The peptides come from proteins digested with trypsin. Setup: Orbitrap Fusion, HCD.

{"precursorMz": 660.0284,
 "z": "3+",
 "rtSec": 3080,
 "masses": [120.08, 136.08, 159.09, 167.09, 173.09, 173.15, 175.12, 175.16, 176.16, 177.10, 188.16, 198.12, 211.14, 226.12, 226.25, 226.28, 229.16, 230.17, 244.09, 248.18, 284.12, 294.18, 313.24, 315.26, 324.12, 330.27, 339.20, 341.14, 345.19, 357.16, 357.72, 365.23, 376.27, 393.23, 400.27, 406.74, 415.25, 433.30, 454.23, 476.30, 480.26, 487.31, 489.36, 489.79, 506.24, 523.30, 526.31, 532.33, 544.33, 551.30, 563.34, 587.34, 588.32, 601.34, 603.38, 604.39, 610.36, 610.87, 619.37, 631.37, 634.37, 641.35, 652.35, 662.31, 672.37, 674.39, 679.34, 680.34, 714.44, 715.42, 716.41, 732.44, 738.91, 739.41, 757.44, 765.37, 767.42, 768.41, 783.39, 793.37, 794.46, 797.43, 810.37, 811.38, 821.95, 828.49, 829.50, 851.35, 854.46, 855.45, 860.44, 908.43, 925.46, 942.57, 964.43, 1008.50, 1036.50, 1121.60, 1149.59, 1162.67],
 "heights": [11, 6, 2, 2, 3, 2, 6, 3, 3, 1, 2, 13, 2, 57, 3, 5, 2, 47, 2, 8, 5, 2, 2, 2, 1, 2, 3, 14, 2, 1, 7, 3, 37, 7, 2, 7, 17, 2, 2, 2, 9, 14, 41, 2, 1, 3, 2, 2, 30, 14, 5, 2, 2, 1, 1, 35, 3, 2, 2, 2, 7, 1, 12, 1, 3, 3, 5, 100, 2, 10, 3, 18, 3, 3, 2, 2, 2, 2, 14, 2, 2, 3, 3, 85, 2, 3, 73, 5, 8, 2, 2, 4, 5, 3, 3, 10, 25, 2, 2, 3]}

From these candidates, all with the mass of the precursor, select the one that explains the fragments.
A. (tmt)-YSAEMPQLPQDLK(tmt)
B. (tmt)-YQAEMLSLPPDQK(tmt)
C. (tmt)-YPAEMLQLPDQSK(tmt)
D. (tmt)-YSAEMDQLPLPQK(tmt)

It's A: (tmt)-YSAEMPQLPQDLK(tmt). Totals of matched b and y ions: 13 for A, 4 for B, 2 for C and 6 for D.

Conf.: 0.99
Labelled peaks:
680.34,b4
811.38,b5
829.50,y5
226.12,int(PQ)
230.17,cleaved tag
489.36,y2
376.27,y1
604.39,y3
1036.50,b7
732.44,y4
415.25,y5^2
341.14,int(PQD)
551.30,b3
783.39,a5
198.12,int(PQ-CO)
652.35,a4
1008.50,a7
715.42,y4-NH3
480.26,b2
357.72,y4-H2O^2
393.23,b1
406.74,y5-NH3^2
136.08,imm Y
679.34,int(PQLPQD)
908.43,b6
523.30,a3
339.20,int(PQL)
365.23,a1
714.44,y4-H2O
454.23,int(LPQD)
793.37,b5-H2O
244.09,int(QD)
357.16,int(MPQ)
641.35,y9-NH3^2